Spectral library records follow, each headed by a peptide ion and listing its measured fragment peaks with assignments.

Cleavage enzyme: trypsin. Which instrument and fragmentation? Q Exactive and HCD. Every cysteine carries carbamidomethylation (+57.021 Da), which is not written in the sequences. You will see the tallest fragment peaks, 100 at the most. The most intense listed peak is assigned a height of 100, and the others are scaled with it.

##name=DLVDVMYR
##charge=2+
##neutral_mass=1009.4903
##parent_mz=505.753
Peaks
201.123   100 a2
86.096   70 imm(L/I)
72.081   51 imm(V)
120.081   48
229.155   44
683.318   41 y5
229.118   40 b2
568.291   26 y4
782.386   26 y6
228.134   25
70.065   22
143.118   21
136.076   16 imm(Y)
256.202   14
200.139   13
175.119   12 y1
276.134   11 y4-NH3^2
469.222   11 y3
166.086   10
627.321   9
318.182   8
183.113   7
263.139   7
187.108   7 internal VD-CO
171.113   7
321.155   6 y2-NH3
279.170   6
313.224   5
341.217   5
89.060   5
215.103   5 internal VD
338.181   5 y2
129.102   4
231.170   4
215.139   4
452.197   4 y3-NH3
261.159   3
110.071   3
141.102   3
159.092   3
88.039   3 a1
774.389   3
347.207   3
130.065   3
233.165   3
133.085   3
248.140   3
237.124   3
177.102   3
219.149   2
185.165   2
102.055   2
207.065   2
284.197   2
197.128   2
392.216   2
156.102   2
84.081   2
895.453   2
457.215   2
104.053   2 imm(M)
173.129   2
528.254   2
273.160   2
185.129   2
182.081   2
183.150   2
127.087   2
746.393   2
211.145   2
191.118   2
205.097   2
267.115   2
314.172   2 internal VDV
612.318   2
84.044   2
346.142   2 internal DVM
132.102   2
599.324   2
158.092   2 y1-NH3
169.097   2
70.061   2
74.060   2
219.113   2
247.145   2
282.181   2
157.097   2
328.185   2 b3
278.115   1
225.124   1
206.092   1
156.077   1
157.133   1
113.071   1
189.123   1
666.294   1 y5-NH3
231.113   1
112.087   1 imm(R-NH3)
728.392   1
98.097   1
//
How sure: 0.99

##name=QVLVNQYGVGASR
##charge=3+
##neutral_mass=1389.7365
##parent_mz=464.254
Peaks
136.076   100 imm(Y)
546.301   80 y6
390.211   59 y4
120.081   50
101.071   29 a1
129.103   29 internal GV-CO
185.166   20 internal VL-CO
709.365   18 y7
341.219   17 b3
175.120   17 y1
489.279   16 y5
658.299   15
586.311   15
715.440   14
228.135   14 b2
147.113   14
129.066   12 internal GA
682.300   11
130.087   11
219.149   10
561.247   10
665.369   10 b6-NH3
183.113   10
110.072   9
440.288   9 b4
213.160   9 internal VL
323.209   8 b3-H2O
200.140   8 a2
243.110   7 internal NQ
442.255   7
329.654   7
204.135   7
226.083   7
173.129   6
143.118   6
705.386   6
684.329   6
664.386   6 b6-H2O
275.172   6
245.126   6 y2-NH3
158.093   6 y1-NH3
286.183   6
262.152   6 y2
537.259   6
688.405   5
277.669   5
214.119   5 internal VN
333.188   5 y3
529.284   5
554.334   5 b5
423.263   5 b4-NH3
324.191   5 b3-NH3
454.233   4
116.071   4
733.381   4
558.315   4
102.055   4
197.129   4
119.050   4
157.098   4 internal GV
422.288   4
536.322   4 b5-H2O
373.182   4 y4-NH3
327.205   4 internal LVN
331.198   4
319.173   4
342.177   4 internal VNQ
392.212   4
666.364   4
535.255   4
422.238   4
258.146   3
186.124   3 internal VN-CO
325.152   3
182.130   3
647.351   3
232.113   3
798.383   3
753.426   3
216.099   3 internal GAS
488.288   3
484.264   3
571.359   3
361.028   3
455.259   3 internal LVNQ
683.316   3
210.125   3 b2-H2O
159.077   3 internal AS
159.093   3
115.087   3
112.087   3 imm(R-NH3)
528.290   3 y6-H2O
682.409   3
206.651   3
234.124   3
331.125   3
382.668   3
132.077   3
315.168   3 internal VGAS
781.366   3
//
How sure: 0.99

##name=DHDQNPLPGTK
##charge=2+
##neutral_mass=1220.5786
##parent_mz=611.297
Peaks
402.235   100 y4
253.093   62 b2
110.071   40 imm(H)
254.150   25
147.113   24 y1
129.102   23 y1-H2O
368.120   17 b3
86.096   17 imm(L/I)
352.200   16
225.098   16 a2
969.499   14 y9
305.183   13 y3
820.358   13 b7
384.224   13 y4-H2O
951.494   12 y9-H2O
256.129   12 internal PGT
341.182   11
248.160   10 y2
239.114   10
433.207   10
130.086   9 y1-NH3
236.066   9
251.150   9
237.135   9
428.289   9
350.109   9 b3-H2O
365.192   9
334.141   8
496.179   8 b4
230.150   8 y2-H2O
352.151   7
155.081   7 internal PG
707.272   7 b6
209.140   7
726.413   7 y7
156.077   7
223.155   6
553.782   6 y10^2
593.197   6 b5-NH3
136.076   6
342.156   6
353.207   5
854.472   5 y8
613.374   5
792.364   5 a7
351.206   5
260.197   5
195.088   5
361.245   5
147.077   5
282.181   5
594.269   4
582.232   4
120.081   4
251.102   4
228.135   4
175.119   4
837.447   4 y8-NH3
506.260   4
602.799   4
235.082   4 b2-H2O
602.290   4 precursor-H2O^2
803.331   4 b7-NH3
465.283   4
593.778   4
592.205   4 b5-H2O
183.149   4 internal PL-CO
472.781   4
295.185   4
593.328   4
690.253   4 b6-NH3
504.293   3
495.198   3 internal HDQN
269.161   3
385.146   3
187.144   3
447.226   3
201.123   3
166.061   3
269.124   3
212.102   3 internal NP
244.092   3 internal DQ
223.108   3
247.111   3
565.198   3
127.086   3 internal PG-CO
187.107   3
266.124   3
478.168   3 b4-H2O
316.170   3
208.071   3
705.325   3
211.144   3 internal PL
802.346   3 b7-H2O
358.138   3 internal DQN
575.185   3
258.145   3
212.139   3
497.307   3 y5-H2O
685.403   3
//
How sure: 0.99